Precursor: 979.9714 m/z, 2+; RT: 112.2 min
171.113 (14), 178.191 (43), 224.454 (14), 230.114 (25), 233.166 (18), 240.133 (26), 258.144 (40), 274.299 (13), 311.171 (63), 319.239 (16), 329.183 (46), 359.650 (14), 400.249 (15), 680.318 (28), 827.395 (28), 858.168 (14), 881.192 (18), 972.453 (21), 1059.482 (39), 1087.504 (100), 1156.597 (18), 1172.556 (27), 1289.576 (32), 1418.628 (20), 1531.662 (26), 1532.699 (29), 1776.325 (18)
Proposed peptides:
#1 AVSAVLESDPYFGFEEAK (strong)
Error: -1.4 ppm
Bond coverage: 8 of 17
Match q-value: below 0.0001
Organism: Homo sapiens
Stretches of unproven order: A1-V2, V5-L6, S8-D9, P10-Y11, G13-K18
Fragment annotation: [(680.318, "y6"), (827.395, "y7"), (1087.504, "y9"), (1289.576, "y11"), (1418.628, "y12"), (171.113, "b2"), (258.144, "b3"), (329.183, "b4"), (972.453, "y8-H2O"), (240.133, "b3-H2O"), (311.171, "b4-H2O")]

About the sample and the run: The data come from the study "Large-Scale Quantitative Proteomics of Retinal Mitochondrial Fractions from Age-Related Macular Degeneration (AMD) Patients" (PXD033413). Sample species: Homo sapiens. Sample conditions: material: retinal pigment epithelium, organelle-enriched fraction; clinical group: early AMD (Minnesota Grading System stage 2). The peptides come from proteins digested with trypsin. Mass spectrometer: Orbitrap Fusion Lumos.